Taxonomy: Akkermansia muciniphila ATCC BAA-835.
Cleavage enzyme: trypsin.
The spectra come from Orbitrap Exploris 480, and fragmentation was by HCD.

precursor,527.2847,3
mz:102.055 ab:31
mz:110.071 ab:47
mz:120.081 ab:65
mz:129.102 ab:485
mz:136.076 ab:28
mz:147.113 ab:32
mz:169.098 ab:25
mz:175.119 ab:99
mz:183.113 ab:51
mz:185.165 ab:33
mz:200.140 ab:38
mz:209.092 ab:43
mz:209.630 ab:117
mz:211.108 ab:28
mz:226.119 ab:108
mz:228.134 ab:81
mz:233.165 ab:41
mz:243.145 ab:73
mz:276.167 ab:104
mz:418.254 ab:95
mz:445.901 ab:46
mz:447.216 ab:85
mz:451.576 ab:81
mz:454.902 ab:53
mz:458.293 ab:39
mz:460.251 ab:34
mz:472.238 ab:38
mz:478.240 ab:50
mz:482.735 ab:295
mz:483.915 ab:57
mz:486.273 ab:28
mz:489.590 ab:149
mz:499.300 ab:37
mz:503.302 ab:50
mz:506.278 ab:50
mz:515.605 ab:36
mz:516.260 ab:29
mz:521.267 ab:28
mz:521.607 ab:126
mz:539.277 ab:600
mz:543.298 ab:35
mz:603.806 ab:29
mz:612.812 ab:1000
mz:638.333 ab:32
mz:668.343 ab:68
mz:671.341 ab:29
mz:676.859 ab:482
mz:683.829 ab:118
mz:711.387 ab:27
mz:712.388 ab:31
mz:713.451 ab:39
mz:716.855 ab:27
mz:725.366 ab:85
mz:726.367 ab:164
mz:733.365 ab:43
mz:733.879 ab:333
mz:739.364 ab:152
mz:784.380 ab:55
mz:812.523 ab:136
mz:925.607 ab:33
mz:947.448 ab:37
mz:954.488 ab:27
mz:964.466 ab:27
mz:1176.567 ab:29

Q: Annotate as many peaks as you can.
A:
| m/z | ion |
|---|---|
| 175.119 | y1 |
| 418.254 | y3 |
| 209.630 | y3(2+) |
| 447.216 | y8(2+) |
| 964.466 | y9 |
| 482.735 | y9(2+) |
| 539.277 | y10(2+) |
| 612.812 | y11(2+) |
| 676.859 | y12(2+) |
| 451.576 | y12(3+) |
| 733.879 | y13(2+) |
| 489.590 | y13(3+) |
| 228.134 | b2 |
| 503.302 | b4 |
| 603.806 | y11-18(2+) |
| 668.343 | y12-17(2+) |
| 725.366 | y13-17(2+) |
| 211.108 | b2-17 |
| 486.273 | b4-17 |
| 243.145 | b4-18(2+) |
| 200.140 | a2 |
| 521.607 | precursor-17(3+) |
| 120.081 | immonium F |

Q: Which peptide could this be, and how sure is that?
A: INKFLASCGIDSRR (0.99)